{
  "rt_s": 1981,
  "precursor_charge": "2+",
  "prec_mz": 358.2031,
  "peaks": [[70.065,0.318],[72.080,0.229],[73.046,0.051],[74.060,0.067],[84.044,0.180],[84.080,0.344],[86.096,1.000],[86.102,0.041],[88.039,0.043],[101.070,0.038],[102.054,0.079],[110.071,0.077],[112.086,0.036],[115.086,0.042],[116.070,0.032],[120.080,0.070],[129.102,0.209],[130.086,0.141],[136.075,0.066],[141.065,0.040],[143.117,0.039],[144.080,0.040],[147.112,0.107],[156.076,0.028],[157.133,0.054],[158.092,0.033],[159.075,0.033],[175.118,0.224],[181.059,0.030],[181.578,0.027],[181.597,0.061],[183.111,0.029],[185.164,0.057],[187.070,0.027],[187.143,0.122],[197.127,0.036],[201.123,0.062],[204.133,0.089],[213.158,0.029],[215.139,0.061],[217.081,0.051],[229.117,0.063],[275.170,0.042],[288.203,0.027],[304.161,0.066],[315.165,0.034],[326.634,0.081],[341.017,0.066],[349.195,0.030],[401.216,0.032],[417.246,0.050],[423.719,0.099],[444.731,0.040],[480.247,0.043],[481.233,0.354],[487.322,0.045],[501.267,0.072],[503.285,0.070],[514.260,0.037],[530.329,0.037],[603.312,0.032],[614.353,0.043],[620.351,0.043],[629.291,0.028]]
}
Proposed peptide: TLGPEAK
Probability correct: 75%
Other contenders: something unlisted (confidence 25%)
Measured neutral mass: 714.392 Da
Marked peaks:
m/z 147.112: y1
m/z 501.267: y5
m/z 614.353: y6
m/z 215.139: b2
m/z 129.102: y1-H2O
m/z 130.086: y1-NH3
m/z 201.123: y2-NH3
m/z 197.127: b2-H2O
m/z 480.247: b5-H2O
m/z 74.060: a1
m/z 187.143: a2
m/z 349.195: p-H2O^2+
m/z 70.065: immonium P
m/z 84.044: immonium E-H2O
m/z 84.080: immonium K-NH3
m/z 86.096: immonium L/I
m/z 102.054: immonium E

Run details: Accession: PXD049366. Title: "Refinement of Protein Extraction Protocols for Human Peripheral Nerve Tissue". Organism(s): Homo sapiens. Experimental condition: material: sural nerve tissue, fresh frozen; extract: RIPA buffer then 8 M urea, Bullet Blender; dose: 10000 µg tissue. The proteins were cleaved with trypsin. MS2 spectra: HCD, acquired on Orbitrap Eclipse.